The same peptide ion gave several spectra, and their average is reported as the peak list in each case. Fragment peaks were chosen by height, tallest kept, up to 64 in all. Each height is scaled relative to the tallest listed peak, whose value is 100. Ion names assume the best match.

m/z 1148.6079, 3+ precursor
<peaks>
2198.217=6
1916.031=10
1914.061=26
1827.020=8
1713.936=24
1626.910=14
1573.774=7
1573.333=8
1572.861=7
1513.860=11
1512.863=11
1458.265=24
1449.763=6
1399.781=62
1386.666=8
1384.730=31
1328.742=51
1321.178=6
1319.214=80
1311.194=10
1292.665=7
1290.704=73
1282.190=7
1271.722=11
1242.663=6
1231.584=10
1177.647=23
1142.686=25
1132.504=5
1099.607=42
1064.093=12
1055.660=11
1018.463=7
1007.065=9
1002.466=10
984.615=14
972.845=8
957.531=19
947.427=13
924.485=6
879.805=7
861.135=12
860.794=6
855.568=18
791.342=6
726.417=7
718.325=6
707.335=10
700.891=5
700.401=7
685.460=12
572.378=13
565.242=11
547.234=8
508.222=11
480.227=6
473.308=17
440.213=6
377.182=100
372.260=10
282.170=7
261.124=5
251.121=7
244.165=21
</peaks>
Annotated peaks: 244.165 y2+ +PK, 372.260 y3+ +K, 473.308 y4+ +T, 572.378 y5+ +V, 685.460 y6+ +L, 855.568 y8+ +GL, 984.615 y9+ +E, 1055.660 y10+ +A, 1142.686 y11+ +S, 1271.722 y12+ +E, 1328.742 y13+ +G, 1399.781 y14+ +A, 700.401 y14++, 1512.863 y15+ +I, 1626.910 y16+ +N, 1713.936 y17+ +S, 1827.020 y18+ +L, 1914.061 y19+ +S, 957.531 y19++, 1007.065 y20++ +V, 1064.093 y21++ +N, 2198.217 y22+ +A, 1099.607 y22++, 1177.647 y24++ +GV, 1290.704 y26++ +PE, 1319.214 y27++ +G, 1384.730 y28++ +M, 1458.265 y29++ +F, 1282.190 y26-NH3++, 1449.763 y29-NH3++, 700.891 y14++ iso1, 1513.860 y15+ iso1
Best match: GLKTQ(+0.98)FMGPEGVANVSLSNIAGESAEGLLVTKPK
Probability correct: 99%
Modified residues: deamidation on Q5
Theoretical neutral mass: 3442.8018 Da
Matched intensity: 67%
Protein: Leu/Ile/Val-binding protein (livJ, P0AD96)
Residues: 240-273

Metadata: In terms of species, the sample is from Escherichia coli. The method of fragmentation was HCD.